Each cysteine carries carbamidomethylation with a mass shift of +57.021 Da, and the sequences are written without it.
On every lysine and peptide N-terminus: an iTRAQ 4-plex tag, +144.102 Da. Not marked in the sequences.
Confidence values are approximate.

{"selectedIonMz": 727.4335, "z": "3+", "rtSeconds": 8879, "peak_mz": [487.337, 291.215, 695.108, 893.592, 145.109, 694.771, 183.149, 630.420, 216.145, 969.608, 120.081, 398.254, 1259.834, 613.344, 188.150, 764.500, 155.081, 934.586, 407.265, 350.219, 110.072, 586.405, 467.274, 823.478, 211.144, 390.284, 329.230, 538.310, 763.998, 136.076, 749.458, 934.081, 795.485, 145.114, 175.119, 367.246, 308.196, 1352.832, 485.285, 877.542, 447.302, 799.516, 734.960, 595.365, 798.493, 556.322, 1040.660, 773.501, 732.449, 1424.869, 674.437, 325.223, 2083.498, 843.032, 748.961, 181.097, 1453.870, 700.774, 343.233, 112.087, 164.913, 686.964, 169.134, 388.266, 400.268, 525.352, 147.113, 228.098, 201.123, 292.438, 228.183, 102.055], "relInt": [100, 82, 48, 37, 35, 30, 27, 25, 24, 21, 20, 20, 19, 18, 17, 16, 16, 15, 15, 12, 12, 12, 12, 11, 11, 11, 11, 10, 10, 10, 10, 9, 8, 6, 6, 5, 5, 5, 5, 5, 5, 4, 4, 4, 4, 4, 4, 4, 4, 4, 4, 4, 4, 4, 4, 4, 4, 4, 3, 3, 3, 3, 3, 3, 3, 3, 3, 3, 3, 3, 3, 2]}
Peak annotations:
ion	m/z
y1 +K	291.215
y2 +V	390.284
y3 +P	487.337
y4 +V	586.405
y7 +PPI	893.592
y7^2	447.302
y8^2 +R	525.352
y10 +PI	1259.834
y10^2	630.420
y11^2 +I	686.964
y13^2 +GP	763.998
y14^2 +A	799.516
y15^2 +S	843.032
b1 +A	216.145
b2 +L	329.230
y16-H3PO4^2	877.542
y17-H3PO4^2	934.081
b3-H3PO4	398.254
b4-H3PO4	485.285
b5-H3PO4	556.322
b6-H3PO4	613.344
b8-H3PO4	823.478
b11-H3PO4^2	595.365
b14-H3PO4^2	748.961
b15-H3PO4^2	798.493
a1	188.150
precursor-H3PO4^3	694.771
int GP	155.081
int PI-CO	183.149
int PI	211.144
int PIP	308.196
int PIR	367.246
int PPIV	407.265
int PIPIRP	674.437
Imm-R-NH3	112.087
whole tag	145.109
precursor-H3PO4^3 iso1	695.108
y13^2 iso1	764.500
y17-H3PO4^2 iso1	934.586
What it could be:
#1 ALS[Phospho]SAGPIPIRPPIVPVK, fairly confident, 95%
#2 ALSS[Phospho]AGPIPIRPPIVPVK, doubtful, 5%
Mods: phosphorylation on S3
Chemical formula: C93[13C]6H171N24[15N]2O26P
Calculated mass: 2179.2737 Da
Mass error: +2.3 ppm
Matched intensity: 77%
Backbone bonds with an ion: 13 of 17
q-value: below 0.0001
Species: Mus musculus
Order not shown by the fragments: G6-P7, P9-I10, P12-I14

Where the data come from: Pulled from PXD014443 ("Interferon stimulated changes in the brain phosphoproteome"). The specimen is from Mus musculus. Experimental condition: material: primary astrocytes; extract: singly phosphorylated peptides; fraction: 2. The peptides come from proteins digested with trypsin. Acquired on Q Exactive.